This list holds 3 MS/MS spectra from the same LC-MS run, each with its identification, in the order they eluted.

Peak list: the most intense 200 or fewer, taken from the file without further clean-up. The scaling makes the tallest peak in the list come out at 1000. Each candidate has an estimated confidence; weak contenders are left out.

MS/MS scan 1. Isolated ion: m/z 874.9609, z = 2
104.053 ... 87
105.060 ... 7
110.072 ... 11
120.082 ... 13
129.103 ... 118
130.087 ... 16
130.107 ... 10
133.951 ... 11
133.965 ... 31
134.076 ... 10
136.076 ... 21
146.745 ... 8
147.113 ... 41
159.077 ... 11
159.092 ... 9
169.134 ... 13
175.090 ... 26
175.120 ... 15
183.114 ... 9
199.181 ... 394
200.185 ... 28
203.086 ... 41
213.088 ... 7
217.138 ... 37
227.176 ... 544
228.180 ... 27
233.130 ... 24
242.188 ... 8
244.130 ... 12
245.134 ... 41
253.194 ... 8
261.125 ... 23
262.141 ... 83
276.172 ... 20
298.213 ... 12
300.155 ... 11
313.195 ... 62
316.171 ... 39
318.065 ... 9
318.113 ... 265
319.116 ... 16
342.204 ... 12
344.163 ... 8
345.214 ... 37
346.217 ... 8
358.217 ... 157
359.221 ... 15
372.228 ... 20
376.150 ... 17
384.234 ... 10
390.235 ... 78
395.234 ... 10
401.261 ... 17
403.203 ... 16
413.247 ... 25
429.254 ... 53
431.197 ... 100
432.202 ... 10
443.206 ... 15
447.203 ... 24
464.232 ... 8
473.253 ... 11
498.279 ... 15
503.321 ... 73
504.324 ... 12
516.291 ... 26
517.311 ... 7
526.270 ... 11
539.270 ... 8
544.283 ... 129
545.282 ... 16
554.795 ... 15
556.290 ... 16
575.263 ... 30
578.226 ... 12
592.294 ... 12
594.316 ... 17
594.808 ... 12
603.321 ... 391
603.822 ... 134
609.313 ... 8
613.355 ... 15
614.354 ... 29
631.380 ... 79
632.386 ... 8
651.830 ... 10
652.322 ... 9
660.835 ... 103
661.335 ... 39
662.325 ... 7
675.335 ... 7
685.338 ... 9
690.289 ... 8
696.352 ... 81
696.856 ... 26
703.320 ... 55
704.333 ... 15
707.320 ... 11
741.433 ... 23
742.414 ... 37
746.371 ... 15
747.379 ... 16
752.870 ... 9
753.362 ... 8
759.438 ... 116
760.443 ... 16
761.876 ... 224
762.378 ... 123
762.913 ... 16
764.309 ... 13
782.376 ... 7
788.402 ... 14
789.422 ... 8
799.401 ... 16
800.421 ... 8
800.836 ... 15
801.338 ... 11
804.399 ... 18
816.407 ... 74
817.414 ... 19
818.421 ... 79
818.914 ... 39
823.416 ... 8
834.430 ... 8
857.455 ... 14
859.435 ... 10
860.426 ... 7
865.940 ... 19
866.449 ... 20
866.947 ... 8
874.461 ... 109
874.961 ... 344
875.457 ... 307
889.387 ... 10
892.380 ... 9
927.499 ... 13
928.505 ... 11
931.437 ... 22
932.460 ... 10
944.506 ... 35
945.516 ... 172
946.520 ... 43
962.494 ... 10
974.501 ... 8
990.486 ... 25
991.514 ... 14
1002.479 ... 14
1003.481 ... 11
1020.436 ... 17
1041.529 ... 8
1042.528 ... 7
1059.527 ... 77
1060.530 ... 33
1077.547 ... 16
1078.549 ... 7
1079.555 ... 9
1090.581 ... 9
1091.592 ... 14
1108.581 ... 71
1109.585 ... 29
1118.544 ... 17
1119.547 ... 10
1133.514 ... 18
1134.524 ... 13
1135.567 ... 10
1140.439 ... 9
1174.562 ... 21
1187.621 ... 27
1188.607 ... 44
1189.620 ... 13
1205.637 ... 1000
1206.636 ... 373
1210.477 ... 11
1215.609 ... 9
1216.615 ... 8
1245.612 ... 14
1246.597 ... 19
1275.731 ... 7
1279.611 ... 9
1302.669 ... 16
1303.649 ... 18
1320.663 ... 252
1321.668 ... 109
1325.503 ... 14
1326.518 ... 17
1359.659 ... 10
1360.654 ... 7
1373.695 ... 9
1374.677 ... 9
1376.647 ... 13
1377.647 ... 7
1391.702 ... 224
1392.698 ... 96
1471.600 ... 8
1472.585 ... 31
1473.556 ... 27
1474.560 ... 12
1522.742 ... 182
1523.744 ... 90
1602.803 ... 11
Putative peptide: LLMADPYWQQLKDK (confidence 0.99)
Intensity explained: 83% | Order not shown by the fragments: none
Peaks accounted for:
1205.64 → y9
227.18 → b2
199.18 → a2
603.32 → y9^2+
1206.64 → y9 isotope
874.96 → precursor^2+
875.46 → precursor^2+ isotope
318.11 → int MAD
1320.66 → y10
1391.70 → y11
761.88 → y12^2+
1522.74 → y12
945.52 → y7
358.22 → b3
603.82 → y9^2+ isotope
544.28 → b5
762.38 → y12^2+ isotope
129.10 → y1-18
759.44 → y6
1321.67 → y10 isotope
660.84 → y10^2+
431.20 → int LMAD
1392.70 → y11 isotope
1523.74 → y12 isotope
104.05 → imm. M
262.14 → y2
696.35 → y11^2+
818.42 → y13^2+
631.38 → y5
390.24 → y3
816.41 → int PYWQQL
503.32 → y4
1108.58 → y8
703.32 → int PYWQQ
429.25 → b4
1188.61 → y9-17
946.52 → y7 isotope
147.11 → y1
203.09 → int MA
245.13 → int LM
661.34 → y10^2+ isotope
316.17 → int LMA
742.41 → y6-17
217.14 → int LM-28
575.26 → int PYWQ
614.35 → y5-17
1109.59 → y8 isotope
200.19 → a2 isotope
228.18 → b2 isotope
1187.62 → y9-18
175.09 → int MA-28
516.29 → a5
696.86 → y11^2+ isotope
990.49 → b8
447.20 → int PYW
233.13 → int PY-28
741.43 → y6-18
261.13 → int PY
136.08 → imm. Y
372.23 → y3-18
1246.60 → b10
817.41 → int PYWQQL isotope
804.40 → b7
401.26 → a4
594.32 → y9-18^2+
376.15 → int DPY
1118.54 → b9
760.44 → y6 isotope
130.09 → y1-17
556.29 → int WQQL
545.28 → b5 isotope
319.12 → int MAD isotope
443.21 → int WQQ
359.22 → b3 isotope
554.80 → y8^2+
1189.62 → y9-17 isotope
594.81 → y9-17^2+
244.13 → y2-18
504.32 → y4 isotope
1602.80 → b13
526.27 → b5-18
130.11 → y1-18 isotope
651.83 → y10-18^2+
432.20 → int LMAD isotope
1119.55 → b9 isotope
1090.58 → y8-18
652.32 → y10-17^2+
1373.70 → y11-18
752.87 → y12-18^2+
159.09 → imm. W
1374.68 → y11-17
242.19 → int LK
753.36 → y12-17^2+
632.39 → y5 isotope
213.09 → int DP

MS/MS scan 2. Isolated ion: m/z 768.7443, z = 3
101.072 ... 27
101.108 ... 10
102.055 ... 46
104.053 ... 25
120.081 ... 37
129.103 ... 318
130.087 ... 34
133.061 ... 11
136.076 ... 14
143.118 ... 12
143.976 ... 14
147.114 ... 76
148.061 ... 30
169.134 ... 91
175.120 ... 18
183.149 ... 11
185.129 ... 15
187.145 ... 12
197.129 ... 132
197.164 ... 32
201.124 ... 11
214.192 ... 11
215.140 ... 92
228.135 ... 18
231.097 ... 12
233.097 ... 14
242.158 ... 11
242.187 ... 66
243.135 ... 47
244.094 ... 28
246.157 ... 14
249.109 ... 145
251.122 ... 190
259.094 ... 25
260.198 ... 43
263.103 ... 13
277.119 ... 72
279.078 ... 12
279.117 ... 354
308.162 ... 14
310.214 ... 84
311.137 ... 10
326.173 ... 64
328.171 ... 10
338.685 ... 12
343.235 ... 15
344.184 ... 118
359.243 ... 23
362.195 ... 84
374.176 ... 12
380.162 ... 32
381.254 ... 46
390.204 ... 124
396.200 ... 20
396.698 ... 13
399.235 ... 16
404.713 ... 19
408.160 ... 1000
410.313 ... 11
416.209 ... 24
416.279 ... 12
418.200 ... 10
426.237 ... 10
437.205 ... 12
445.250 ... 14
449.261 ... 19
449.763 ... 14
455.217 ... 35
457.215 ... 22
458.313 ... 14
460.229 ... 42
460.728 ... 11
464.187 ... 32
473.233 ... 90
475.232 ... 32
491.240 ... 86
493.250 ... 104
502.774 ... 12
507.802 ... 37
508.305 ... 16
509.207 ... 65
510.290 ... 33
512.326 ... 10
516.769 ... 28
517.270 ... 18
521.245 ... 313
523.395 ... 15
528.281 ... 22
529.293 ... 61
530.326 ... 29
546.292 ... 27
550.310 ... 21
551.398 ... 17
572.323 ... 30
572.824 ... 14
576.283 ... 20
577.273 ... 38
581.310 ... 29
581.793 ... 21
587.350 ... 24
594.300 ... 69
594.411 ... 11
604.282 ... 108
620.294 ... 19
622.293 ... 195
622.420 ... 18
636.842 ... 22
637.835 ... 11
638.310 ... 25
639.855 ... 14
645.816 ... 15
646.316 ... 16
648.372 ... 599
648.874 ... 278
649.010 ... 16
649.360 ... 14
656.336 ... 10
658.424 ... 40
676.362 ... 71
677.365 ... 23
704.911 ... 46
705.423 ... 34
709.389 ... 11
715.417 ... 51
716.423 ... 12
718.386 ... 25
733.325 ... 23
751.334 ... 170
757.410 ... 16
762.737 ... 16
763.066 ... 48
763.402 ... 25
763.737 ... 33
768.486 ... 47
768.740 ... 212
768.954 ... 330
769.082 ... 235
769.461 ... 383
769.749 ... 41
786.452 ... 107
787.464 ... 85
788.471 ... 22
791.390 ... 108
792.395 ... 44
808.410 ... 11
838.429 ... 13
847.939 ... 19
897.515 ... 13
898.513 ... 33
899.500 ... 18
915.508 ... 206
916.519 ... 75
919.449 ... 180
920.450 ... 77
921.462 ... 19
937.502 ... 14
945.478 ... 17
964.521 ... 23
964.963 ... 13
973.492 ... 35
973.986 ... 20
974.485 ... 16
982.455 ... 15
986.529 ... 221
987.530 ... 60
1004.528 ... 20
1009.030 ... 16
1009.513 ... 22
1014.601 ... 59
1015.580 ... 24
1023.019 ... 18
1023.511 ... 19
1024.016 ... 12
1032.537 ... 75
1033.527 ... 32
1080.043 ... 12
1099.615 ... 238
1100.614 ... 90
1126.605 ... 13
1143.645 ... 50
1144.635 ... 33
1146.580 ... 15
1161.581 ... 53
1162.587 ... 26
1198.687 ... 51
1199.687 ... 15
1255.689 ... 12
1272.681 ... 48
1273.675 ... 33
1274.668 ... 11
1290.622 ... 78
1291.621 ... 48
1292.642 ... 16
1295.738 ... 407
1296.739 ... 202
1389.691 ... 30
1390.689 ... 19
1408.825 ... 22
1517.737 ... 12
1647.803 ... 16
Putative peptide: RMQLFDQLEEVQEKNGVIK (confidence 0.99)
Intensity explained: 27% | Order not shown by the fragments: R1-M2, N15-G16
Peaks accounted for:
648.37 → a5
129.10 → y1-18
768.74 → precursor^3+
919.45 → b7
791.39 → b6
1290.62 → b10
920.45 → b7 isotope
147.11 → y1
1032.54 → b8
676.36 → b5
529.29 → b4
1014.60 → y9
1161.58 → b9
1143.65 → y10
763.07 → precursor-17^3+
1291.62 → b10 isotope
1272.68 → y11
102.06 → imm. E
792.40 → b6 isotope
260.20 → y2
460.23 → b7^2+
658.42 → y6
120.08 → imm. F
507.80 → y9^2+
973.49 → b16^2+
130.09 → y1-17
1273.68 → y11 isotope
898.51 → y8-17
763.74 → precursor-17^3+ 2nd isotope
1389.69 → b11
572.32 → y10^2+
530.33 → y5
516.77 → b8^2+
101.07 → imm. Q
1162.59 → b9 isotope
104.05 → imm. M
763.40 → precursor-17^3+ isotope
416.21 → b3
677.37 → b5 isotope
636.84 → y11^2+
396.20 → b6^2+
973.99 → b16^2+ isotope
1390.69 → b11 isotope
449.26 → y8-18^2+
1023.02 → b17^2+
517.27 → b8^2+ isotope
646.32 → b10^2+ isotope
974.49 → b16^2+ 2nd isotope
1009.03 → y17^2+
762.74 → precursor-18^3+
757.41 → y13^2+
508.31 → y9^2+ isotope
645.82 → b10^2+
449.76 → y8-18^2+ isotope
572.82 → y10^2+ isotope
396.70 → b6^2+ isotope
964.96 → b16-17^2+
1126.61 → y10-17
897.52 → y8-18
338.69 → b5^2+
1517.74 → b12
1274.67 → y11 2nd isotope
460.73 → b7^2+ isotope
101.11 → imm. K
Likely co-fragmented peptide: KIPVLAEAQEVIAR (2+, m/z 768.96): y1 175.12, b2 242.19, y2 246.16, y3 359.24, y4 458.31, b5 551.40, y5 587.35, y6 715.42, y7 786.45, y9 986.53, y10 1099.62, y11 1198.69, y12 1295.74, y13 1408.83

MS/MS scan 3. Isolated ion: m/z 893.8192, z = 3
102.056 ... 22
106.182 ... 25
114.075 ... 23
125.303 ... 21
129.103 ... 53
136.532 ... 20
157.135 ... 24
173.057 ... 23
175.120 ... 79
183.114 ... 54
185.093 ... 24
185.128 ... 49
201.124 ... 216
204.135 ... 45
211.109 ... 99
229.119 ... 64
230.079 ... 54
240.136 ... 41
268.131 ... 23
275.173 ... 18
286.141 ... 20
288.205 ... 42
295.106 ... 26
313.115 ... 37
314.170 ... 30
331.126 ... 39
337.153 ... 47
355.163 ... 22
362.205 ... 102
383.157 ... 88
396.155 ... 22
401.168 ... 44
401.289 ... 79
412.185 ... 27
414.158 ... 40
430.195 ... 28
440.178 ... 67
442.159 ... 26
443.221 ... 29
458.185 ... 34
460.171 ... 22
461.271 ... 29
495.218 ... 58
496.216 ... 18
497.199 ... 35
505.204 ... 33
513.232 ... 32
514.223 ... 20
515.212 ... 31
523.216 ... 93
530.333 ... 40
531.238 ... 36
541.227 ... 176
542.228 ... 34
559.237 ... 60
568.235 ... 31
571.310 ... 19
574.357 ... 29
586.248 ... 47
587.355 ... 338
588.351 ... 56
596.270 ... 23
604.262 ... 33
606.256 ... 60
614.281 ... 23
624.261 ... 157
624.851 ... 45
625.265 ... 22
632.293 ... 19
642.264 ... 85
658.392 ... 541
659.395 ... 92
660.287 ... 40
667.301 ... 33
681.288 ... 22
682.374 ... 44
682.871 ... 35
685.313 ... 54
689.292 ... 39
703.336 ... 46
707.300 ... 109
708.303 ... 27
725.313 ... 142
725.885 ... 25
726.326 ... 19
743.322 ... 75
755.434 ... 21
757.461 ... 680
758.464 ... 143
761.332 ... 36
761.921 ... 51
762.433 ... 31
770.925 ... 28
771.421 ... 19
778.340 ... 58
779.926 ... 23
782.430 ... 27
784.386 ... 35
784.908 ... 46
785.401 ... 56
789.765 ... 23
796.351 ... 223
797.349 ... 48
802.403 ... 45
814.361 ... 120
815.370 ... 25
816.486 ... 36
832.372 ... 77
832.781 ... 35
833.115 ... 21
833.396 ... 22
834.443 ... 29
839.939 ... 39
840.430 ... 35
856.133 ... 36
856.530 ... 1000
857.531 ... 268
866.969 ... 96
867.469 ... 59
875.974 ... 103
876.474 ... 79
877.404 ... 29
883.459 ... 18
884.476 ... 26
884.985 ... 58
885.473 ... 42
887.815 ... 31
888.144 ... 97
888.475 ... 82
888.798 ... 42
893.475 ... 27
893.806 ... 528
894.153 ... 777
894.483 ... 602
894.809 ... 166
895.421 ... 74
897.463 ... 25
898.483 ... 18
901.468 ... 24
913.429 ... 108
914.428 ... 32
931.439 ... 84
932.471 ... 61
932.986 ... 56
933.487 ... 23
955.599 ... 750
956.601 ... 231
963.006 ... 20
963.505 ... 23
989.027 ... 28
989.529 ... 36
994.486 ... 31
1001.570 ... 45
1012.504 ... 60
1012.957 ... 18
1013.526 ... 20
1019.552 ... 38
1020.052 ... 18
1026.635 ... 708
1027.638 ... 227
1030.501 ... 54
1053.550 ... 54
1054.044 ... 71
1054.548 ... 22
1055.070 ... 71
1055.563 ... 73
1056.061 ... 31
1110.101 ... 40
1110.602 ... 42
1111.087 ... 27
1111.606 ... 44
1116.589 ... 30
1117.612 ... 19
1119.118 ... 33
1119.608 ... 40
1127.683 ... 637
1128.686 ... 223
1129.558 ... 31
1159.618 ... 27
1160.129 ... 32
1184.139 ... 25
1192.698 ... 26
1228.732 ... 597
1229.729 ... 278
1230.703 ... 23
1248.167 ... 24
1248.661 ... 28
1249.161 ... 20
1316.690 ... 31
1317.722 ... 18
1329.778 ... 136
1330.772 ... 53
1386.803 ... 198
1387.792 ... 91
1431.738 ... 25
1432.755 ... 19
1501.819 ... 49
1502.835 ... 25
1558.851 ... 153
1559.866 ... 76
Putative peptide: LAEEKAIEKVHDSLDNALELVSAGK (confidence 0.90)
Intensity explained: 12% | Order not shown by the fragments: L1-A2, N16-A17, G24-K25
Peaks accounted for:
362.21 → y4
888.14 → precursor-17^3+
888.48 → precursor-17^3+ isotope
1055.56 → y20^2+ isotope
1054.04 → b19^2+ isotope
1055.07 → y20^2+
932.47 → b17^2+
1053.55 → b19^2+
129.10 → y1-18
185.13 → b2
784.91 → y15^2+
624.85 → b11^2+
1001.57 → y10
204.14 → y2
682.37 → b12^2+
1110.60 → b20^2+ isotope
1110.10 → b20^2+
839.94 → b15^2+
1019.55 → y19^2+
989.53 → b18^2+ isotope
816.49 → y8
682.87 → b12^2+ isotope
1119.12 → y21^2+
1160.13 → b21^2+ isotope
1056.06 → y20^2+ 2nd isotope
1316.69 → y13
887.82 → precursor-18^3+
1116.59 → y11
314.17 → b3
834.44 → y16^2+
461.27 → y5
574.36 → y6
443.22 → b4
989.03 → b18^2+
1248.66 → y23^2+ isotope
1159.62 → b21^2+
782.43 → b14^2+
884.48 → b8
725.89 → b13^2+
1431.74 → y14
1248.17 → y23^2+
157.14 → a2
1230.70 → b11-18
963.51 → y18^2+ isotope
102.06 → imm. E
1054.55 → b19^2+ 2nd isotope
755.43 → b7
1249.16 → y23^2+ 2nd isotope
963.01 → y18^2+
571.31 → b5
1020.05 → y19^2+ isotope
898.48 → y17^2+
275.17 → y3
Likely co-fragmented peptide: EVGDGTTTAVVVAGELLR (2+, m/z 893.98): y1 175.12, b2 229.12, b3 286.14, y2 288.21, b4 401.17, y3 401.29, y4 530.33, b6 559.24, y5 587.36, y6 658.39, b7 660.29, y7 757.46, b8 761.33, b9 832.37, y8 856.53, b10 931.44, y9 955.60, y10 1026.64, y11 1127.68, y12 1228.73, y13 1329.78, y14 1386.80, y16 1558.85

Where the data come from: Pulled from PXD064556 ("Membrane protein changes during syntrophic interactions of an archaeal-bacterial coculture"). The study's record names Nitratidesulfovibrio vulgaris str. Hildenborough and Methanococcus maripaludis S2. The study examines how membrane proteins change when the methanogenic archaeon Methanococcus maripaludis grows in syntrophic coculture with the bacterium Desulfovibrio vulgaris. Monocultures of each partner and cocultures were grown anaerobically in CCMA medium to stationary phase, in 5 biological replicates each, and analysed by label-free proteomics. Experimental condition: material: whole cells; medium: CCMA medium, anaerobic, 37 °C; time: stationary phase. Digestion enzyme: trypsin. Fragmentation by HCD; spectra measured on Orbitrap Exploris 480.